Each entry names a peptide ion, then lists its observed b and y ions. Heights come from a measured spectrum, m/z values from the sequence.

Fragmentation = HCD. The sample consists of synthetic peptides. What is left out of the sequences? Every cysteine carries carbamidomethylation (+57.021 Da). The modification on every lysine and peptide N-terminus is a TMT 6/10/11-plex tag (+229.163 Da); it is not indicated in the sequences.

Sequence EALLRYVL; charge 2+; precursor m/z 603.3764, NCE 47
132.1019 ... 4.0% [y1+], 231.1703 ... 7.0% [y2+], 359.2128 ... 38.0% [b1+], 406.7632 ... 30.0% [b5++]
430.2499 ... 73.0% [b2+], 488.2949 ... 3.0% [b6++], 543.3340 ... 100.0% [b3+], 550.3348 ... 6.0% [y4+]
656.4180 ... 29.0% [b4+], 663.4188 ... 5.0% [y5+], 776.5029 ... 3.0% [y6+], 847.5400 ... 12.0% [y7+]

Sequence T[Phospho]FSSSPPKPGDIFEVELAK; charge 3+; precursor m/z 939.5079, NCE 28
376.2757 ... 60.0% [y1+], 411.1842 ... 38.0% [b1+], 447.3128 ... 17.0% [y2+], 560.3969 ... 14.0% [y3+]
685.8597 ... 69.0% [b8++], 689.4395 ... 21.0% [y4+], 788.5079 ... 12.0% [y5+], 819.3487 ... 9.0% [b5+]
820.4103 ... 66.0% [b11++], 917.5505 ... 23.0% [y6+], 950.4865 ... 10.0% [b13++], 999.5874 ... 100.0% [y14++]
1015.0078 ... 12.0% [b14++], 1043.1034 ... 25.0% [y15++], 1064.6189 ... 21.0% [y7+], 1086.6195 ... 20.0% [y16++]
1129.0634 ... 11.0% [b16++], 1130.1355 ... 22.0% [y17++], 1177.7030 ... 42.0% [y8+], 1185.6053 ... 12.0% [b17++]
1203.6697 ... 42.0% [y18++], 1446.8042 ... 30.0% [y11+]

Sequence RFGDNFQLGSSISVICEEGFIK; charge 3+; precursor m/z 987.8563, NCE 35
353.1977 ... 15.0% [b4++], 376.2757 ... 100.0% [y1+], 386.2713 ... 6.0% [b1+], 410.2192 ... 5.0% [b5++]
483.7534 ... 5.0% [b6++], 489.3598 ... 44.0% [y2+], 547.7827 ... 25.0% [b7++], 604.3247 ... 13.0% [b8++]
632.8354 ... 13.0% [b9++], 636.4282 ... 20.0% [y3+], 662.3626 ... 7.0% [y9++], 676.3514 ... 21.0% [b10++]
693.4497 ... 58.0% [y4+], 705.3881 ... 30.0% [b4+], 705.8787 ... 15.0% [y10++], 719.8674 ... 38.0% [b11++]
762.4207 ... 12.0% [y11++], 776.4095 ... 19.0% [b12++], 805.9367 ... 8.0% [y12++], 819.4311 ... 7.0% [b5+]
819.9255 ... 45.0% [b13++], 822.4922 ... 38.0% [y5+], 869.4597 ... 17.0% [b14++], 926.0018 ... 7.0% [b15++]
934.5055 ... 9.0% [y15++], 951.5349 ... 31.0% [y6+], 966.4995 ... 9.0% [b6+], 1070.5383 ... 3.0% [b17++]
1094.5581 ... 19.0% [b7+], 1111.5656 ... 48.0% [y7+], 1207.6421 ... 10.0% [b8+], 1224.6495 ... 28.0% [y8+]
1264.6636 ... 7.0% [b9+], 1323.7180 ... 8.0% [y9+], 1351.6956 ... 4.0% [b10+], 1410.7500 ... 13.0% [y10+]
1438.7277 ... 6.0% [b11+]

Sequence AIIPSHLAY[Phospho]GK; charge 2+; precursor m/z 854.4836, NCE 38
301.2073 ... 51.0% [b1+], 376.2757 ... 29.0% [y1+], 414.2914 ... 100.0% [b2+], 424.7632 ... 3.0% [b6++]
433.2972 ... 18.0% [y2+], 499.2571 ... 7.0% [y6++], 527.3754 ... 80.0% [b3+], 591.2995 ... 13.0% [y8++]
647.8416 ... 4.0% [y9++], 676.3268 ... 14.0% [y3+], 711.4603 ... 6.0% [b5+], 747.3640 ... 24.0% [y4+]
848.5192 ... 10.0% [b6+], 860.4481 ... 17.0% [y5+], 961.6032 ... 4.0% [b7+], 997.5070 ... 9.0% [y6+]
1181.5918 ... 42.0% [y8+], 1294.6758 ... 6.0% [y9+]

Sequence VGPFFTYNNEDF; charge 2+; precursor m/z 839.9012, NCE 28
166.0863 ... 20.0% [y1+], 281.1132 ... 24.0% [y2+], 329.2386 ... 27.0% [b1+], 386.2601 ... 11.0% [b2+]
410.1558 ... 5.0% [y3+], 483.3128 ... 2.0% [b3+], 524.1987 ... 6.0% [y4+], 630.3813 ... 55.0% [b4+]
638.2416 ... 6.0% [y5+], 777.4497 ... 100.0% [b5+], 801.3050 ... 5.0% [y6+], 878.4974 ... 95.0% [b6+]
902.3527 ... 3.0% [y7+], 1041.5607 ... 67.0% [b7+], 1155.6036 ... 39.0% [b8+], 1269.6465 ... 15.0% [b9+]
1398.6891 ... 13.0% [b10+], 1513.7161 ... 3.0% [b11+]

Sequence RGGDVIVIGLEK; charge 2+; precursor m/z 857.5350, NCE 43
376.2757 ... 63.0% [y1+], 386.2713 ... 22.0% [b1+], 414.2505 ... 6.0% [b6++], 500.3142 ... 12.0% [b3+]
505.3183 ... 17.0% [y2+], 615.3412 ... 100.0% [b4+], 618.4024 ... 8.0% [y3+], 675.4238 ... 21.0% [y4+]
714.4096 ... 14.0% [b5+], 788.5079 ... 16.0% [y5+], 827.4937 ... 11.0% [b6+], 887.5764 ... 8.0% [y6+]
926.5621 ... 10.0% [b7+]

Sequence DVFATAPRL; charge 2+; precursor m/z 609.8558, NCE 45
132.1019 ... 1.0% [y1+], 288.2030 ... 2.0% [y2+], 345.1971 ... 100.0% [b1+], 385.2558 ... 19.0% [y3+]
444.2656 ... 62.0% [b2+], 456.2929 ... 9.0% [y4+], 544.3085 ... 6.0% [b8++], 557.3406 ... 6.0% [y5+]
591.3340 ... 57.0% [b3+], 628.3777 ... 6.0% [y6+], 662.3711 ... 57.0% [b4+], 763.4188 ... 30.0% [b5+]
775.4461 ... 7.0% [y7+], 834.4559 ... 8.0% [b6+], 874.5145 ... 22.0% [y8+]

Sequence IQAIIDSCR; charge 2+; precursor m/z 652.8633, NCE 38
175.1190 ... 29.0% [y1+], 335.1496 ... 5.0% [y2+], 343.2543 ... 38.0% [b1+], 422.1816 ... 100.0% [y3+]
471.3128 ... 28.0% [b2+], 537.2086 ... 6.0% [y4+], 542.3500 ... 36.0% [b3+], 650.2927 ... 6.0% [y5+]
655.4340 ... 38.0% [b4+], 763.3767 ... 5.0% [y6+], 768.5181 ... 11.0% [b5+], 834.4138 ... 12.0% [y7+]
883.5450 ... 34.0% [b6+], 962.4724 ... 18.0% [y8+], 970.5771 ... 4.0% [b7+], 1130.6077 ... 3.0% [b8+]

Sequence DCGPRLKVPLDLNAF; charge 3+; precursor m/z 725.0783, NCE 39
166.0863 ... 54.0% [y1+], 237.1234 ... 18.9% [y2+], 345.1971 ... 67.5% [b1+], 408.2052 ... 8.1% [b5++]
505.2278 ... 10.8% [b2+], 562.2493 ... 16.2% [b3+], 643.3762 ... 13.5% [b7++], 692.9104 ... 18.9% [b8++]
741.4368 ... 8.1% [b9++], 797.9788 ... 13.5% [b10++], 806.4928 ... 5.4% [y12++], 855.4923 ... 100.0% [b11++]
912.0343 ... 8.1% [b12++], 969.0558 ... 18.9% [b13++]

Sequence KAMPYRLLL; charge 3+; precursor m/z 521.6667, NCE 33
132.1019 ... 14.0% [y1+], 245.1860 ... 14.0% [y2+], 294.2177 ... 20.0% [b1++], 329.7362 ... 29.0% [b2++]
395.2565 ... 100.0% [b3++], 443.7829 ... 5.0% [b4++], 525.3145 ... 18.0% [b5++], 774.4872 ... 55.0% [y6+]
905.5277 ... 4.0% [y7+], 976.5648 ... 15.0% [y8+]